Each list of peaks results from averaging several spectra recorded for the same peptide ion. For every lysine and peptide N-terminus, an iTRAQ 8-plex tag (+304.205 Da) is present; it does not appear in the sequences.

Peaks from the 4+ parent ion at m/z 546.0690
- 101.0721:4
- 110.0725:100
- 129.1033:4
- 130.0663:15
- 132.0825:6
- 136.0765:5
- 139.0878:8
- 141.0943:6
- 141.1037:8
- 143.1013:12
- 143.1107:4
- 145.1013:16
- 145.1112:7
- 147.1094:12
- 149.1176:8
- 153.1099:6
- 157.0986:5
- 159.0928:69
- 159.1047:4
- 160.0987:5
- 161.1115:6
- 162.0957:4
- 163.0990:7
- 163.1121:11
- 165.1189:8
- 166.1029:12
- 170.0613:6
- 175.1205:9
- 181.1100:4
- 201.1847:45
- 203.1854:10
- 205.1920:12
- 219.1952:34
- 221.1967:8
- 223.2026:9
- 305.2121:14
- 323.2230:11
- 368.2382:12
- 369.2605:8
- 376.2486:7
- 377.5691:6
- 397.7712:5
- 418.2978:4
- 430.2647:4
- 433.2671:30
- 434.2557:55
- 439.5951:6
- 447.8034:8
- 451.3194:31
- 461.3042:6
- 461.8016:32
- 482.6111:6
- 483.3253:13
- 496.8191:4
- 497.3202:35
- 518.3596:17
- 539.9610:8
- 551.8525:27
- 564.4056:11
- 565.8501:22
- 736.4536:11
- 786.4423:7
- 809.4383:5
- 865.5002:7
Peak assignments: [(451.3194, "y1 +K"), (564.4056, "y2 +I"), (736.4536, "y4 +GD"), (865.5002, "y5 +E"), (369.2605, "b1^2+ +K"), (397.7712, "b2^2+ +G"), (461.8016, "b3^2+ +Q"), (497.3202, "b4^2+ +A"), (565.8501, "b5^2+ +H"), (377.5691, "b5^3+"), (439.5951, "b6^3+ +W"), (482.6111, "b7^3+ +E"), (809.4383, "b9^2+ +GD"), (539.9610, "b9^3+"), (101.0721, "imm Q"), (110.0725, "imm H"), (159.0928, "imm W"), (305.2121, "tag ion"), (160.0987, "imm W M+1")]
Sequence: KGQAHWEGDIK, very strong
Modified residues: only the fixed ones
Calculated mass: 2180.2470 Da
Matched intensity: 43%
Order not fixed by the main ion series: G8-D9

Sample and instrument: The sample derives from Escherichia coli. Fragmented using HCD.